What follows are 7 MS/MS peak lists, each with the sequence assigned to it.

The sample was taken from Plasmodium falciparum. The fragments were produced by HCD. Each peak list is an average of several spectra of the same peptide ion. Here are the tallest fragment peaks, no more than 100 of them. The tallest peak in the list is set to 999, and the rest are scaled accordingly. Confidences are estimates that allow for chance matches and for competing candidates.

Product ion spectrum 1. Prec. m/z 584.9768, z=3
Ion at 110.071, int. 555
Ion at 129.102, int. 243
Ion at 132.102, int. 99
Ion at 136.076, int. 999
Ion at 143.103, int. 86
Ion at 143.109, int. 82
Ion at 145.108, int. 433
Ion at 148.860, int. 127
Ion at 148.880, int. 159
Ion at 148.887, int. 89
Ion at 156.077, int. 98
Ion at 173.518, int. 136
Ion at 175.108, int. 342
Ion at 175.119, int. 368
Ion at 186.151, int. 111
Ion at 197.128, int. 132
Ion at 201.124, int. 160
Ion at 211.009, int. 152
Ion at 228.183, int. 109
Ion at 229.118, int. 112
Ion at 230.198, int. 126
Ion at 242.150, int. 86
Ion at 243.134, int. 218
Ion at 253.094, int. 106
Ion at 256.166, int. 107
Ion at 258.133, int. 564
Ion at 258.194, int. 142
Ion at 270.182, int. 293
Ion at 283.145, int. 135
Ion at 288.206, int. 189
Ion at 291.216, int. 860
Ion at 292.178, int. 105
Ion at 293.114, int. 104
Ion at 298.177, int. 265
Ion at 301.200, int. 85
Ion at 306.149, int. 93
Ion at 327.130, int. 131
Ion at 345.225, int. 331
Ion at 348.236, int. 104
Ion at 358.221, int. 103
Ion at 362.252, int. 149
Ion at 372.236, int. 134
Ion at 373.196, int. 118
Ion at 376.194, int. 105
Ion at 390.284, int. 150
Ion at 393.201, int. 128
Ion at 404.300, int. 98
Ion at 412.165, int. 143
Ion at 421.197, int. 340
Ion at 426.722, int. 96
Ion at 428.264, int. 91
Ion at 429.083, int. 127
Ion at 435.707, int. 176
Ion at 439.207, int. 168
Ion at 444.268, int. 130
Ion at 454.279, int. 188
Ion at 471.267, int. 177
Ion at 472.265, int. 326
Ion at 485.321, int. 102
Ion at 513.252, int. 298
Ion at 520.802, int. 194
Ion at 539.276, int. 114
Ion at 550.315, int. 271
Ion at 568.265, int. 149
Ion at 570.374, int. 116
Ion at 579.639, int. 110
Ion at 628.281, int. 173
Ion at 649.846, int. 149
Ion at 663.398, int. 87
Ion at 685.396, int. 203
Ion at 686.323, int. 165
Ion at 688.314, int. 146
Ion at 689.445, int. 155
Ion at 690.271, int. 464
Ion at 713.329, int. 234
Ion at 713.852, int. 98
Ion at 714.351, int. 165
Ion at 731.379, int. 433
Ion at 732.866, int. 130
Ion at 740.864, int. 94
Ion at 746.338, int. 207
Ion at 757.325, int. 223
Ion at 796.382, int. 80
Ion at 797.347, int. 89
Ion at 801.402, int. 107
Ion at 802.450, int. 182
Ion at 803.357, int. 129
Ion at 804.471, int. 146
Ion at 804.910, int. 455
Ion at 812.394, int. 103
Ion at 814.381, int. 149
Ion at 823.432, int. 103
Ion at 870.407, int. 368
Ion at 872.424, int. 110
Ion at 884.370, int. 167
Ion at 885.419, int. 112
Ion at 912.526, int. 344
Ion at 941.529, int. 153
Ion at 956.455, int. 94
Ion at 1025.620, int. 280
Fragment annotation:
- y1 +K[iTRAQ4plex], 291.216
- y4 +LER, 689.445
- y4++, 345.225
- y5 +D, 804.471
- y6 +H, 941.529
- y6++, 471.267
- y7++ +V, 520.802
- y9++ +EE, 649.846
- y10++ +Y, 731.379
- b1 +[iTRAQ4plex]-F, 292.178
- b4 +YEE, 713.329
- b5 +V, 812.394
- Imm-H, 110.071
- Imm-Y, 136.076
- intact tag, 145.108
Best hit: [iTRAQ4plex]-FYEEVHDLERK[iTRAQ4plex] (almost certain)

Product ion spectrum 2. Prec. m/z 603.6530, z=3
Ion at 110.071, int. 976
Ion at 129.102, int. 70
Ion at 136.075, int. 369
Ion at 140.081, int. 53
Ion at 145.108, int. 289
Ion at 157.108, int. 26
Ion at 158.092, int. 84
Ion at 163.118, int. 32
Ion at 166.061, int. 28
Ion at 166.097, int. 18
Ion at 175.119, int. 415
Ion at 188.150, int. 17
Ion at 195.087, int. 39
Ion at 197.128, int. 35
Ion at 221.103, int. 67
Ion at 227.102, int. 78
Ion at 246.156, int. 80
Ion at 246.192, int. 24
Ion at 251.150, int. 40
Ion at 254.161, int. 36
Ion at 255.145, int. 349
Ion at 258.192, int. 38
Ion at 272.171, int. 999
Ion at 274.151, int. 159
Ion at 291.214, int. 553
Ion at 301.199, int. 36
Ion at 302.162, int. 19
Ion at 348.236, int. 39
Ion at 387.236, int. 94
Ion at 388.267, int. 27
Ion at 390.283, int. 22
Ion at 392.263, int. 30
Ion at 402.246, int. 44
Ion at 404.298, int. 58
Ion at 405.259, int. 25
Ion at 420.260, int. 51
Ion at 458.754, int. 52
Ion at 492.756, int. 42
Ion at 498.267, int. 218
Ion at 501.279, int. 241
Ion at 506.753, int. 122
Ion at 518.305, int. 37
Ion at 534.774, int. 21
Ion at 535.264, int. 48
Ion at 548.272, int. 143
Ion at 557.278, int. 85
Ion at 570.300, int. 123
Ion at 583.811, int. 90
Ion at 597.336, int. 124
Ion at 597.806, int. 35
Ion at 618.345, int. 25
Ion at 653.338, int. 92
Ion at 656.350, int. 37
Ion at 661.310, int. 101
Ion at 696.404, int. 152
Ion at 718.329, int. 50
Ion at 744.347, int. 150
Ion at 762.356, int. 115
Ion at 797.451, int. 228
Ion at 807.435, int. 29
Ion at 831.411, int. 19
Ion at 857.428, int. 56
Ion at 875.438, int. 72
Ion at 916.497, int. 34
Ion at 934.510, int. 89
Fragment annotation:
- y1 +R, 175.119
- y2 +P, 272.171
- y4 +PE, 498.267
- y5 +V, 597.336
- y6 +V, 696.404
- y7 +T, 797.451
- y8 +H, 934.510
- b1 +[iTRAQ4plex]-E, 274.151
- b2 +L, 387.236
- b3 +N, 501.279
- b4 +C[Carbamidomethyl], 661.310
- b5 +T, 762.356
- b6 +I, 875.438
- b7++ +H, 506.753
- b8++ +T, 557.278
- b10++ +VV, 656.350
- y1-H2O, 157.108
- y1-NH3, 158.092
- y2-H2O, 254.161
- y2-NH3, 255.145
- y8-H2O, 916.497
- y8-H2O++, 458.754
- b5-H2O, 744.347
- b6-H2O, 857.428
- b8-H2O++, 548.272
- b9-H2O++, 597.806
- a1, 246.156
- int VP, 197.128
- int PE, 227.102
- int IH, 251.150
- Imm-H, 110.071
- intact tag, 145.108
Best hit: [iTRAQ4plex]-ELNC[Carbamidomethyl]TIHTVVPEPR (almost certain)

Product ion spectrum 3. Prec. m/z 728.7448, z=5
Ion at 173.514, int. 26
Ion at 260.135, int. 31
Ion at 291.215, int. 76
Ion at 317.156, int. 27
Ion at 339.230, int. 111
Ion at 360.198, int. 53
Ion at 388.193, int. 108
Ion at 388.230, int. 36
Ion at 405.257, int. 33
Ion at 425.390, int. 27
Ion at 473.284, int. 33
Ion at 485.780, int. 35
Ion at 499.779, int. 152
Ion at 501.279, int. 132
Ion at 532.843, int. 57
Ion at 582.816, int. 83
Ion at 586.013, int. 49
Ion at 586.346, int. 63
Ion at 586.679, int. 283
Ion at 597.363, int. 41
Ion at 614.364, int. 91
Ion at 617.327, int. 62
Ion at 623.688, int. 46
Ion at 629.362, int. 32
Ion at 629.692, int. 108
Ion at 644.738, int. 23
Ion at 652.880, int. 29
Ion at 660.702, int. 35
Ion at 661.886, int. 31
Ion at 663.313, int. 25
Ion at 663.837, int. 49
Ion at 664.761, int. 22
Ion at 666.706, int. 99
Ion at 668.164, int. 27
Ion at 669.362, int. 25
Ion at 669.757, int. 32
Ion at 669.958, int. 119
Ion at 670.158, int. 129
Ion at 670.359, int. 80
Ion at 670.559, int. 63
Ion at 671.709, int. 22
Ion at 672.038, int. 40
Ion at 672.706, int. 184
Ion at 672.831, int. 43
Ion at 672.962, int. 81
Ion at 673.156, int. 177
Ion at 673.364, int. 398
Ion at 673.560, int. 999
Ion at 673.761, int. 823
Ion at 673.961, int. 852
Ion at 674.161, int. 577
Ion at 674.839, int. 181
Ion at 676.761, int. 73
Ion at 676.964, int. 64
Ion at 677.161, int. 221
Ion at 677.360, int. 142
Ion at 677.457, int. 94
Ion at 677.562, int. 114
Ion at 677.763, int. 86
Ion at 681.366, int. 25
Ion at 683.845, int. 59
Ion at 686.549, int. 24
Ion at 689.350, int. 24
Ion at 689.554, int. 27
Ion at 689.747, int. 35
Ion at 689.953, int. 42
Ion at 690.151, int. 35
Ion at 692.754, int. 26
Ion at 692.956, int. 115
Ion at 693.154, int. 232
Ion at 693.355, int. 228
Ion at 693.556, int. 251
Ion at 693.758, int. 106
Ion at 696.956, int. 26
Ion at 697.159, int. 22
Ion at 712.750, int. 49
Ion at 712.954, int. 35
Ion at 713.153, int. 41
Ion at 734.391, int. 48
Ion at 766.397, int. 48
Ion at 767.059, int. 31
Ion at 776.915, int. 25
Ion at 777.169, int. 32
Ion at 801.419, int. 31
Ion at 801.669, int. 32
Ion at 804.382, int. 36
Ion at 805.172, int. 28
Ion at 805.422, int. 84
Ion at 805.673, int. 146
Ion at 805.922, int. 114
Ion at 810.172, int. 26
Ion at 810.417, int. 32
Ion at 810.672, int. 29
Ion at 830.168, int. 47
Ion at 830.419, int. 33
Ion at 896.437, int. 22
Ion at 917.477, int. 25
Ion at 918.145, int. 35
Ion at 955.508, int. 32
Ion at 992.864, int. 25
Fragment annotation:
- y1 +K[iTRAQ4plex], 291.215
- y2 +N, 405.257
- y3 +K[iTRAQ4plex], 677.457
- y3++, 339.230
- y5++ +K[iTRAQ4plex]D, 532.843
- y6++ +E, 597.363
- y7++ +E, 661.886
- b1 +[iTRAQ4plex]-D, 260.135
- b2 +G, 317.156
- b3 +A, 388.193
- b4 +I, 501.279
- b5 +I, 614.364
- b8++ +NNR, 499.779
- y2-NH3, 388.230
- y7-H2O++, 652.880
- b10-H3PO4++, 582.816
- a3, 360.198
- a4, 473.284
Best hit: [iTRAQ4plex]-DGAIINNRPS[Phospho]S[Phospho]DEEY[Phospho]K[iTRAQ4plex]EEK[iTRAQ4plex]DK[iTRAQ4plex]NK[iTRAQ4plex] (highly likely)

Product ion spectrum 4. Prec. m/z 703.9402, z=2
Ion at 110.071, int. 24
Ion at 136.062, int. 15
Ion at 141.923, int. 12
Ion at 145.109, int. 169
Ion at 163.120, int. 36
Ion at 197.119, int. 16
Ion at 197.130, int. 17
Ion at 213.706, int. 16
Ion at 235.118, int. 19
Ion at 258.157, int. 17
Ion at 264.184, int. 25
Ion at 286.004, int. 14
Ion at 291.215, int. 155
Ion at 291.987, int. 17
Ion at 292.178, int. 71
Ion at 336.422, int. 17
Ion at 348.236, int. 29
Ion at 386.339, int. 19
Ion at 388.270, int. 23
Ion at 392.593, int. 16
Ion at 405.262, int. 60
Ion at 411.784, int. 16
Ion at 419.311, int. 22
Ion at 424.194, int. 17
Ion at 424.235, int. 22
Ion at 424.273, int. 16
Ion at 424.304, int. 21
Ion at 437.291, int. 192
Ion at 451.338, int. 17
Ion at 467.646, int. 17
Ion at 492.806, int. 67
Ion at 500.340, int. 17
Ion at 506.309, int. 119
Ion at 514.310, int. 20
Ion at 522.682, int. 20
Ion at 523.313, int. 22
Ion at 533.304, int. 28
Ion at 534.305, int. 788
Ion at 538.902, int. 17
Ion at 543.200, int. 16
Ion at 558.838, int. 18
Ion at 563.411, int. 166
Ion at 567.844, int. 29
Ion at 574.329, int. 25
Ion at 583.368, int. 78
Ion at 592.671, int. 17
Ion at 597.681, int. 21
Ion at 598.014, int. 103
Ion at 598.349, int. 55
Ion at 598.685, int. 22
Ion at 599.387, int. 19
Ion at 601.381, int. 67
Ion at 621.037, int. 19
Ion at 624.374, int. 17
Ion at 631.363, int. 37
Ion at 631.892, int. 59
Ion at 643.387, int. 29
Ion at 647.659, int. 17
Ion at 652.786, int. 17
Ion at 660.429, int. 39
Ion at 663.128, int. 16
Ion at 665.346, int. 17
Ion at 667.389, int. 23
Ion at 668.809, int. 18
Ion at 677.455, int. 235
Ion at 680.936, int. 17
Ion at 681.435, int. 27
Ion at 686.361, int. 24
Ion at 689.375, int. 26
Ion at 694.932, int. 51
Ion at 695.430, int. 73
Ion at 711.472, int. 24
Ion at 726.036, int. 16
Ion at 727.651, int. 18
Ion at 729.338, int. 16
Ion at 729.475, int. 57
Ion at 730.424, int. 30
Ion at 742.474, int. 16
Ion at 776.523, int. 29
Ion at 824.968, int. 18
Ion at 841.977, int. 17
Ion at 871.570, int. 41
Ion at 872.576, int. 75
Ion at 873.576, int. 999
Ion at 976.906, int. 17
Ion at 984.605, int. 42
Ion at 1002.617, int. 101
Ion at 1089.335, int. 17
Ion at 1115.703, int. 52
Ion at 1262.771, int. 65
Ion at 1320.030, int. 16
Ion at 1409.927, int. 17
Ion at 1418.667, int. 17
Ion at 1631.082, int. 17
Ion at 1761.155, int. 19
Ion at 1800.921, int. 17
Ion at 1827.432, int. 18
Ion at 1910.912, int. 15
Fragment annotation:
- y1 +K[iTRAQ4plex], 291.215
- y2 +K[iTRAQ4plex], 563.411
- y3 +N, 677.455
- y4 +V, 776.523
- y5 +P, 873.576
- y5++, 437.291
- y6 +E, 1002.617
- y7 +L, 1115.703
- b1 +[iTRAQ4plex]-F, 292.178
- b2 +L, 405.262
- b3 +E, 534.305
- b4 +P, 631.363
- b5 +V, 730.424
- b7++ +NK[iTRAQ4plex], 558.838
- y3-NH3, 660.429
- y6-H2O, 984.605
- y6-H2O++, 492.806
- a1, 264.184
- a3, 506.309
- p-H2O++, 694.932
- p-NH3++, 695.430
- int PV, 197.130
- int PVNK[iTRAQ4plex], 583.368
- intact tag, 145.109
Best hit: [iTRAQ4plex]-FLEPVNK[iTRAQ4plex]K[iTRAQ4plex] (almost certain)

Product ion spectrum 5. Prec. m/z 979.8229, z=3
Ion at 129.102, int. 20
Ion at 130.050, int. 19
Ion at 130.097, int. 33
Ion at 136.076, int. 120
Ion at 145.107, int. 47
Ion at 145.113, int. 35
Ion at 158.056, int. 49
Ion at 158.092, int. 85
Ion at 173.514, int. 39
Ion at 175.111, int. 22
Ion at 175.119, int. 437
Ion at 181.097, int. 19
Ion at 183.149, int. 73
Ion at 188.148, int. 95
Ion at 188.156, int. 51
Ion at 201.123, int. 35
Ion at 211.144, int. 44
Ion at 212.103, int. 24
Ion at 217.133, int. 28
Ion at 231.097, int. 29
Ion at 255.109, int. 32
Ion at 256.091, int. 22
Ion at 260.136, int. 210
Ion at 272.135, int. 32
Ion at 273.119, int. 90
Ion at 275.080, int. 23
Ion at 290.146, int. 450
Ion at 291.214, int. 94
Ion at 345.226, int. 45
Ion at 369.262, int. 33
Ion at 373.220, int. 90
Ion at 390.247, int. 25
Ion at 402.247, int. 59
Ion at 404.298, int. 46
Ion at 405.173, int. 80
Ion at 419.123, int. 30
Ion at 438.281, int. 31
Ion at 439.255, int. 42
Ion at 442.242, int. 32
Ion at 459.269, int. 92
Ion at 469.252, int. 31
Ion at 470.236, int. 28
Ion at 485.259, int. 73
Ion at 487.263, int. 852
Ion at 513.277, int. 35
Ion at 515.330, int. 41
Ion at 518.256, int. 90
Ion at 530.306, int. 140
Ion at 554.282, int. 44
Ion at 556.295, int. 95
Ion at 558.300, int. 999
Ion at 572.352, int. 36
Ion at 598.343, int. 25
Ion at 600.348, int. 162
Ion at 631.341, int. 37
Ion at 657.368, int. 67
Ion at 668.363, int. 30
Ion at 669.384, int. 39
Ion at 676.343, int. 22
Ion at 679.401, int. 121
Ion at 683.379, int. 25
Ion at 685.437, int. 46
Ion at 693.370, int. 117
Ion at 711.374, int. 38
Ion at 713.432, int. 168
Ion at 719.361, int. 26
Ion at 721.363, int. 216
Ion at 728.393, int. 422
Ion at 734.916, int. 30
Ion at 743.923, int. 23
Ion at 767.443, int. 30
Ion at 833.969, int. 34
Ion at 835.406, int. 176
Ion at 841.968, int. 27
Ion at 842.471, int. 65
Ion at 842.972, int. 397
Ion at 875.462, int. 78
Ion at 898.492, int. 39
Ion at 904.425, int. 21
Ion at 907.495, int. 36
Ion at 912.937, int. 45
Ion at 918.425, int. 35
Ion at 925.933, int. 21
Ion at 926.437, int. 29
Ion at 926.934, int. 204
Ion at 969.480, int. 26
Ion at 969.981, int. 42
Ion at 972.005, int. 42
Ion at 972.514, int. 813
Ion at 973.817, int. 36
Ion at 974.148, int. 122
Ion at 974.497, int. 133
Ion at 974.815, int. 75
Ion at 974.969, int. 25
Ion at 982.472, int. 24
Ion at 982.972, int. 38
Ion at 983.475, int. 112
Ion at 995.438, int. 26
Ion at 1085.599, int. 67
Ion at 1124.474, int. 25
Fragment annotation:
- y1 +R, 175.119
- y2 +D, 290.146
- y3 +D, 405.173
- y4 +I, 518.256
- y5 +I, 631.341
- y6 +P, 728.393
- y7 +F, 875.462
- y8 +P, 972.514
- y9 +L, 1085.599
- y10++ +K[iTRAQ4plex], 679.401
- y11++ +E, 743.923
- y13++ +PT, 842.972
- y14++ +E, 907.495
- b1 +[iTRAQ4plex]-D, 260.136
- b2 +I, 373.220
- b3 +N, 487.263
- b4 +A, 558.300
- b5 +Y, 721.363
- b6 +N, 835.406
- b7 +C[Carbamidomethyl], 995.438
- b8 +E, 1124.474
- b13++, 926.934
- b14++ +L, 983.475
- y1-NH3, 158.092
- y2-H2O, 272.135
- y2-NH3, 273.119
- y6-NH3, 711.374
- y11-H2O++, 734.916
- y13-H2O++, 833.969
- y14-H2O++, 898.492
- b3-H2O, 469.252
- b3-NH3, 470.236
- b13-NH3++, 918.425
- b14-NH3++, 974.969
- a2, 345.226
- a3, 459.269
- a4, 530.306
- a5, 693.370
- p-H2O+++, 973.817
- p-NH3+++, 974.148
- int LP-CO, 183.149
- int LP, 211.144
- int TE, 231.097
- int NC[Carbamidomethyl], 275.080
- int EK[iTRAQ4plex], 402.247
- int C[Carbamidomethyl]EE, 419.123
- int PIID, 439.255
- int EK[iTRAQ4plex]L, 515.330
- int PIIDD, 554.282
- int PTEK[iTRAQ4plex], 600.348
- int PFPIID, 683.379
- int PTEK[iTRAQ4plex]L, 713.432
- Imm-Y, 136.076
- intact tag, 145.107
- p-NH3+++ M+1, 974.497
- p-NH3+++ M+2, 974.815
Best hit: [iTRAQ4plex]-DINAYNC[Carbamidomethyl]EEPTEK[iTRAQ4plex]LPFPIIDDR (almost certain)

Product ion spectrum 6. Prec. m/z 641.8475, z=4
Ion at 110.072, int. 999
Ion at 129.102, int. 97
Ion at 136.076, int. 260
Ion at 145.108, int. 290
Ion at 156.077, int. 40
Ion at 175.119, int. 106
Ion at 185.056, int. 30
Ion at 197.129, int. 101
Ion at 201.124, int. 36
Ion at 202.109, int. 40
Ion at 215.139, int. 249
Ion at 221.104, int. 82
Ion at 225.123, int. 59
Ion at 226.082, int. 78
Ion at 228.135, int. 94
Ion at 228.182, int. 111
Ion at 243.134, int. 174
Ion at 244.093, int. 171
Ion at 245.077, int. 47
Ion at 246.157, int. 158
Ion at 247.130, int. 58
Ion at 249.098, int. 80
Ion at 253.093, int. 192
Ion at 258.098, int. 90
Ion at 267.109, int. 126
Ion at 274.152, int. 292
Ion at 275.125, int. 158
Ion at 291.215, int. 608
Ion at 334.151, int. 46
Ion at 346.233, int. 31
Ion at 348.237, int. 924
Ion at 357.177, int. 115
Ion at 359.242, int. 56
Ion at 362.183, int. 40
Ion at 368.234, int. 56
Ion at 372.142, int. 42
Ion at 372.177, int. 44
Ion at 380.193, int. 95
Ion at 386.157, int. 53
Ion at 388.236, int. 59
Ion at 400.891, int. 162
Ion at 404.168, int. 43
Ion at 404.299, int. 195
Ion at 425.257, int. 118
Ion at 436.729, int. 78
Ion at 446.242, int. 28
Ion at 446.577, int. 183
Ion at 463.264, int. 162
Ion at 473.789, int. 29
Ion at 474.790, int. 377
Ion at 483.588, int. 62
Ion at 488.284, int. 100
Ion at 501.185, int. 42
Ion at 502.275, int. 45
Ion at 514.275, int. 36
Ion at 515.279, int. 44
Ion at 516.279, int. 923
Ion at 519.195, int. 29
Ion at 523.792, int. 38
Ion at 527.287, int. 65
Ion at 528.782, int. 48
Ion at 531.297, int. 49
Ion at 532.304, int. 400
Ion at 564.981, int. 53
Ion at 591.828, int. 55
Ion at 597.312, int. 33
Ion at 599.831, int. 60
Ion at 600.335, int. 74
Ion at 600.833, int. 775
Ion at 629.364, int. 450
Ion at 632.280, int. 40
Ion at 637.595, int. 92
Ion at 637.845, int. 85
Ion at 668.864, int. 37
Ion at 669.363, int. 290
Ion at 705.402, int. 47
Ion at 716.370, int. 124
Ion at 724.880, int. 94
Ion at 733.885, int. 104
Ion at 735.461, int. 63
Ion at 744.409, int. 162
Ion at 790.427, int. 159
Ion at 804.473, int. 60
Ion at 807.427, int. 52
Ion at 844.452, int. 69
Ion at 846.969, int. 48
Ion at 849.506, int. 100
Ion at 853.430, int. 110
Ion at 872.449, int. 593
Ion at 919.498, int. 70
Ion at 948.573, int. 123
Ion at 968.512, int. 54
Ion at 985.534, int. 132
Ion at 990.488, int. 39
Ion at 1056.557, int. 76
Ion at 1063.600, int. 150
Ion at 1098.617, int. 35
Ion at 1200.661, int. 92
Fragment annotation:
- y1 +K[iTRAQ4plex], 291.215
- y2 +G, 348.237
- y3 +D, 463.264
- y4 +K[iTRAQ4plex], 735.461
- y4++, 368.234
- y5 +N, 849.506
- y5++, 425.257
- y6 +V, 948.573
- y6++, 474.790
- y7 +D, 1063.600
- y7++, 532.304
- y8 +H, 1200.661
- y8++, 600.833
- y8+++, 400.891
- y9++ +H, 669.363
- y9+++, 446.577
- y10++ +E, 733.885
- y11++ +L, 790.427
- y11+++, 527.287
- y12++ +I, 846.969
- y12+++, 564.981
- y14++ +NE, 968.512
- b1 +[iTRAQ4plex]-E, 274.152
- b3 +LE, 516.279
- b4 +I, 629.364
- b6 +NE, 872.449
- b7 +I, 985.534
- b8 +L, 1098.617
- y3-NH3, 446.242
- y7-NH3++, 523.792
- y8-H2O++, 591.828
- y10-H2O++, 724.880
- a1, 246.157
- a2, 359.242
- a3, 488.284
- a6, 844.452
- p-NH3++++, 637.595
- int LE-CO, 215.139
- int LE-H2O, 225.123
- int NE-H2O, 226.082
- int IN, 228.135
- int LE, 243.134
- int NE, 244.093
- int HH-CO, 247.130
- int EH-H2O, 249.098
- int HD, 253.093
- int EH, 267.109
- int HH, 275.125
- int EIN, 357.177
- int LEH-H2O, 362.183
- int LEH, 380.193
- int EHH-H2O, 386.157
- int K[iTRAQ4plex]D, 388.236
- int EHH, 404.168
- int NK[iTRAQ4plex]D, 502.275
- int EHHD, 519.195
- Imm-H, 110.072
- intact tag, 145.108
- p-NH3++++ M+1, 637.845
Best hit: [iTRAQ4plex]-ELEINEILEHHDVNK[iTRAQ4plex]DGK[iTRAQ4plex] (almost certain)

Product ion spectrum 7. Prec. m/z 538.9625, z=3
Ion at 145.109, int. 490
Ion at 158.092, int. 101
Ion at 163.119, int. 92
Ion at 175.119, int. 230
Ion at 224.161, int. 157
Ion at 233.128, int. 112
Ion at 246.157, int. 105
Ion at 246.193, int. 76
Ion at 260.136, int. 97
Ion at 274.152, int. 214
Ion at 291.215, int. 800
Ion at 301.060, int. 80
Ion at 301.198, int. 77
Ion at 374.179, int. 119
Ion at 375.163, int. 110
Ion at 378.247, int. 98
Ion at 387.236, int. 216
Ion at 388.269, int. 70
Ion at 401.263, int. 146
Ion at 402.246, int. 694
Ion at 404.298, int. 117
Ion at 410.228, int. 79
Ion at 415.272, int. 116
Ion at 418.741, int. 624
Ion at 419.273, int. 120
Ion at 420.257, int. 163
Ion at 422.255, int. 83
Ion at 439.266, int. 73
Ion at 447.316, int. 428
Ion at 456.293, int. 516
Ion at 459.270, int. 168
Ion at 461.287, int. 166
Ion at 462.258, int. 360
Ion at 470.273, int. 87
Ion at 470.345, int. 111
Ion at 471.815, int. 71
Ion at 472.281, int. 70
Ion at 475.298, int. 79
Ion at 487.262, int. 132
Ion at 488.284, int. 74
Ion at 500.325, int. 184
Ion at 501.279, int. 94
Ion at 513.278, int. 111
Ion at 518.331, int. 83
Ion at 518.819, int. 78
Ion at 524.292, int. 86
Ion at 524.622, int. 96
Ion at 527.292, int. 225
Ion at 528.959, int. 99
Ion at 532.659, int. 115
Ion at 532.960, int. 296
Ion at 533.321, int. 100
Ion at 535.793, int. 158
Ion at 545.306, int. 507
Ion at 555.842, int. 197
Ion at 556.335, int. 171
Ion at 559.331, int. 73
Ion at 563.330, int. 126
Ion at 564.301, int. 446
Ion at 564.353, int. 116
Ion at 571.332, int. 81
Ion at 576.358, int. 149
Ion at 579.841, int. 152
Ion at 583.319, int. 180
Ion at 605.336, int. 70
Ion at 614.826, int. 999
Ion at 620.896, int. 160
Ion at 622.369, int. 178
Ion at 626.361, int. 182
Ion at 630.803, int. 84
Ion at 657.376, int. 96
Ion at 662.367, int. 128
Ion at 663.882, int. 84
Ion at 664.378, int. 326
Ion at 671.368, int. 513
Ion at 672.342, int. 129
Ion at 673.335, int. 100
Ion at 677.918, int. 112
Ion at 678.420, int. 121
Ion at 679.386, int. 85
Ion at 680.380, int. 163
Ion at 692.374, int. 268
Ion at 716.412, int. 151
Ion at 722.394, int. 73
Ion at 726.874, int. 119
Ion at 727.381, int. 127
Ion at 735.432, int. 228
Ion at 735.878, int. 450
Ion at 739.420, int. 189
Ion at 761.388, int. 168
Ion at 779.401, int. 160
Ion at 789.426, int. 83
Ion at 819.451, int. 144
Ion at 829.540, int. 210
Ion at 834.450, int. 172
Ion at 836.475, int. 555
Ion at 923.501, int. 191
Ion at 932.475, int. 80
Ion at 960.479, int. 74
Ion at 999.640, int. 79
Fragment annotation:
- y1 +R, 175.119
- y2 +K[iTRAQ4plex], 447.316
- y2++, 224.161
- y3 +E, 576.358
- y4 +Y, 739.420
- y5 +P, 836.475
- y5++, 418.741
- y6 +S, 923.501
- y6++, 462.258
- y7++ +F, 535.793
- y8++ +G, 564.301
- y9++ +T, 614.826
- y10++ +I, 671.368
- b1 +[iTRAQ4plex]-E, 274.152
- b2 +I, 387.236
- b3 +T, 488.284
- b4 +G, 545.306
- b5 +F, 692.374
- b6 +S, 779.401
- y1-NH3, 158.092
- y3-NH3, 559.331
- y4-NH3, 722.394
- y5-NH3, 819.451
- y5-NH3++, 410.228
- y10-H2O++, 662.367
- b3-H2O, 470.273
- b4-H2O, 527.292
- b6-H2O, 761.388
- a1, 246.157
- a5, 664.378
- p-H2O+++, 532.960
- int EK[iTRAQ4plex], 402.246
- intact tag, 145.109
Best hit: [iTRAQ4plex]-EITGFSPYEK[iTRAQ4plex]R (almost certain)